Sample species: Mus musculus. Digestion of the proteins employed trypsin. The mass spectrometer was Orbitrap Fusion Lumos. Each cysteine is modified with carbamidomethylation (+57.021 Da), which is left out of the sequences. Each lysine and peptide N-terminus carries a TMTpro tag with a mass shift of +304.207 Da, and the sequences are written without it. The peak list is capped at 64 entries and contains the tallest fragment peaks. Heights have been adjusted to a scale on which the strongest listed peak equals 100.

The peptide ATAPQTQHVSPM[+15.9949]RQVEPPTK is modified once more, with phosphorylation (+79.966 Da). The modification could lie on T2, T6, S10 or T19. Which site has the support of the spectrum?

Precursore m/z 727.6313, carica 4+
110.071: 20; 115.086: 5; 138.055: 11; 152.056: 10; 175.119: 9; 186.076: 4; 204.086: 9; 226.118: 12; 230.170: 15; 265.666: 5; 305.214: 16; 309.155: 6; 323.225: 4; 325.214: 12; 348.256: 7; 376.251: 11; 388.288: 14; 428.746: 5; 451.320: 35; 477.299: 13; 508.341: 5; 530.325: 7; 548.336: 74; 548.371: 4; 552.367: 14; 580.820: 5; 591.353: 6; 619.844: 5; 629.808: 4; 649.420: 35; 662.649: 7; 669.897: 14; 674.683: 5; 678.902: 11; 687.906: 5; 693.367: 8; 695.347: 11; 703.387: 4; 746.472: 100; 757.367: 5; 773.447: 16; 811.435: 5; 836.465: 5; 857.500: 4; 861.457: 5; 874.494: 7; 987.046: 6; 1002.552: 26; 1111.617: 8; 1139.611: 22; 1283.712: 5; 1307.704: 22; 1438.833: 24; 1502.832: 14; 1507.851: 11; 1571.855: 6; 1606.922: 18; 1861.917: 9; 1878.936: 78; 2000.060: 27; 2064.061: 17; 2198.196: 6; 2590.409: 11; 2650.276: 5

b6 at 874.494, b7 at 1002.552 and b8 at 1139.611 can be matched with the modification on S10, but not with it on T6. The assignment to S10 agrees with b3 at 548.336, b7 at 1002.552 and b8 at 1139.611, while the assignment to T2 does not. The evidence from y2 at 552.367, y3 at 649.420 and y4 at 746.472 fits S10 and not T19. The modification is placed on S10, which gives ATAPQTQHVS[+79.9663]PM[+15.9949]RQVEPPTK.

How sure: confident, 99%
Fragment assignments: 451.320 [y1] | 552.367 [y2] | 649.420 [y3] | 325.214 [y3^2+] | 746.472 [y4] | 703.387 [y9^2+] | 1502.832 [y10] | 376.251 [b1] | 477.299 [b2] | 548.336 [b3] | 773.447 [b5] | 874.494 [b6] | 1002.552 [b7] | 1139.611 [b8] | 619.844 [b9^2+] | 857.500 [y5-18] | 1438.833 [y10-64] | 1571.855 [y11-98] | 530.325 [b3-18] | 1307.704 [b10-98] | 2064.061 [b16-98] | 348.256 [a1] | 1111.617 [a8] | 226.118 [internal PQ] | 757.367 [internal PM[+15.9949]RQVE] | 110.071 [immonium H] | 305.214 [whole tag]